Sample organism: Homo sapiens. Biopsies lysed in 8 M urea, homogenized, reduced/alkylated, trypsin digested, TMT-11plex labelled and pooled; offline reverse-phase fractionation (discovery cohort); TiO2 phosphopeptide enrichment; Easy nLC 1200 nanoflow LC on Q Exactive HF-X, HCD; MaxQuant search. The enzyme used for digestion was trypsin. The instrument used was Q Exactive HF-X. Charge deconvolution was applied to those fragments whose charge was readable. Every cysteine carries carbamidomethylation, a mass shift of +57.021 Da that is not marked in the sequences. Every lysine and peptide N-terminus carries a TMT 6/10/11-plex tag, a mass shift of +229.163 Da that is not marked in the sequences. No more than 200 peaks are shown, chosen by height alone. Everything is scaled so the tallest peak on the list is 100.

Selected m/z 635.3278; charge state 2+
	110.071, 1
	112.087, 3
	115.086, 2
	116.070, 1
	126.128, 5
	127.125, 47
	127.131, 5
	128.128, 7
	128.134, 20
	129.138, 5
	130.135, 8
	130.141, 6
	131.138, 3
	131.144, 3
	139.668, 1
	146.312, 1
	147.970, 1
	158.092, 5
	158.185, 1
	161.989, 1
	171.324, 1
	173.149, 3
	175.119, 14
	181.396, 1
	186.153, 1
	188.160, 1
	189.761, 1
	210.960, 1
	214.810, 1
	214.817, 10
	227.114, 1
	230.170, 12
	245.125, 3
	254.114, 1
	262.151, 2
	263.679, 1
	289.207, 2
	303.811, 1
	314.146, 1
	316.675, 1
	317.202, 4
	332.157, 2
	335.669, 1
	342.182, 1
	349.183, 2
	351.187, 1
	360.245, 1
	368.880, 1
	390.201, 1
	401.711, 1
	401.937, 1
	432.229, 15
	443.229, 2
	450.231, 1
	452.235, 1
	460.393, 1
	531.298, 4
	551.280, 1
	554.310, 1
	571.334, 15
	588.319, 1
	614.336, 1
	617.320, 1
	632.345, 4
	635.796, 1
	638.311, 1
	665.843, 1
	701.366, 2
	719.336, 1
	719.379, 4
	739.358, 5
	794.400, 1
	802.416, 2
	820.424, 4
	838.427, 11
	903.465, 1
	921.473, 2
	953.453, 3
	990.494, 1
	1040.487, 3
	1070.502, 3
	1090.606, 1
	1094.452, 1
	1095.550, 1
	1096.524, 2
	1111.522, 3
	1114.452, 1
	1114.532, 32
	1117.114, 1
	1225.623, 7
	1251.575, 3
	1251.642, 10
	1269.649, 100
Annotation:
175.119	y1 +R
262.151	y2 +S
349.183	y3 +S
450.231	y4 +T
551.280	y5 +T
638.311	y6 +S
739.358	y7 +T
838.427	y8 +V
953.453	y9 +D
317.202	b1 +S
432.229	b2 +D
531.298	b3 +V
632.345	b4 +T
719.379	b5 +S
820.424	b6 +T
921.473	b7 +T
158.092	y1-NH3
245.125	y2-NH3
332.157	y3-NH3
614.336	b4-H2O
701.366	b5-H2O
802.416	b6-H2O
903.465	b7-H2O
990.494	b8-H2O
289.207	a1
1269.649	parent
112.087	imm. R-NH3
230.170	intact tag
126.128	reporter
127.125	reporter
127.131	reporter
128.128	reporter
128.134	reporter
129.138	reporter
130.135	reporter
130.141	reporter
131.138	reporter
131.144	reporter
Assignment: SDVTSTTSSR
Probability correct: 0.99
Alternative assignments: none
Modified residues: only the fixed ones
Calculated mass: 1268.6411 Da
Error: -0.1 ppm
Explained intensity: 71%
Backbone bonds with an ion: 9 of 9
Precursor neutral mass: 1268.641 Da
Residues whose order the peaks leave open: none